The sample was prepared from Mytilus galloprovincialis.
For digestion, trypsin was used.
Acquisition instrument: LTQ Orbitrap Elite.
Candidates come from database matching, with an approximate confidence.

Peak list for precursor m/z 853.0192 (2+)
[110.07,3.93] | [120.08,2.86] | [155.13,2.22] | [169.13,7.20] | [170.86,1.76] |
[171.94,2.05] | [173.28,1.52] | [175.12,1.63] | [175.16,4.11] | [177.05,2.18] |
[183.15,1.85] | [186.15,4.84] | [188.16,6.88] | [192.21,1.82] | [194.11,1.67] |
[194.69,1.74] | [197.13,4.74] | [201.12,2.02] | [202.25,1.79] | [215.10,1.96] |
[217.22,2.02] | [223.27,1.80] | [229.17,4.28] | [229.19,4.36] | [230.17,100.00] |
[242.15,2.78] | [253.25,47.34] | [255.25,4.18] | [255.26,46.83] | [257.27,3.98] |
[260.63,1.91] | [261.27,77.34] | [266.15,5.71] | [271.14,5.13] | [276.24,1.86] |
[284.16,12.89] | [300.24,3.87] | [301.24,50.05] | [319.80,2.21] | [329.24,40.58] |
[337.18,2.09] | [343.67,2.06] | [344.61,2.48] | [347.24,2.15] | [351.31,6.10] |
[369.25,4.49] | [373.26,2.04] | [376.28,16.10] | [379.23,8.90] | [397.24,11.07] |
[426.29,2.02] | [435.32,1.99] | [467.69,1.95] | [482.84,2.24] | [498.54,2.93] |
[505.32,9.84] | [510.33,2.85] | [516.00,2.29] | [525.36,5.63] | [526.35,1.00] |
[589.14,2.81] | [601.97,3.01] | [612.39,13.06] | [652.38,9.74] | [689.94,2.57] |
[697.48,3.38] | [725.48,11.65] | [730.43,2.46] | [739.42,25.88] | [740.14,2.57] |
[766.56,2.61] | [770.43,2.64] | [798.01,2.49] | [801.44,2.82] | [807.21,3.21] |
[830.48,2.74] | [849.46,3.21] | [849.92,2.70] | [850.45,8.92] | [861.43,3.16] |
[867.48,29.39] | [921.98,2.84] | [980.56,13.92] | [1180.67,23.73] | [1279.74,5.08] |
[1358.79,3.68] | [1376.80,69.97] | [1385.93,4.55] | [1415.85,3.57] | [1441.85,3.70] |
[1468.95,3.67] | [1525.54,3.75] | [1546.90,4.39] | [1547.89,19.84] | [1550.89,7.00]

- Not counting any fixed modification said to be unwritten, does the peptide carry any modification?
  Yes, list a TMT 6/10/11-plex tag on the N-terminus and a TMT 6/10/11-plex tag on K11.

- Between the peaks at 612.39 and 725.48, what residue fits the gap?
  Gap: 113.09 | Match: leucine or isoleucine (L/I) | Residue mass: 113.08

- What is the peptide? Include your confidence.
  [TMT6plex]-VPVSLIQSFEK[TMT6plex] [99%]

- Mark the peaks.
  y1 = 376.28, y2 = 505.32, y3 = 652.38, y4 = 739.42, y5 = 867.48, y6 = 980.56, y8 = 1180.67, y9 = 1279.74, y10 = 1376.80, b1 = 329.24, b2 = 426.29, b3 = 525.36, b4 = 612.39, b5 = 725.48, y5-H2O = 849.46, y5-NH3 = 850.45, y10-H2O = 1358.79, a1 = 301.24, a5 = 697.48, internal PVS-H2O = 266.15, internal PVS = 284.16, internal PVSL = 397.24, internal PVSLI = 510.33, imm F = 120.08, tag ion = 230.17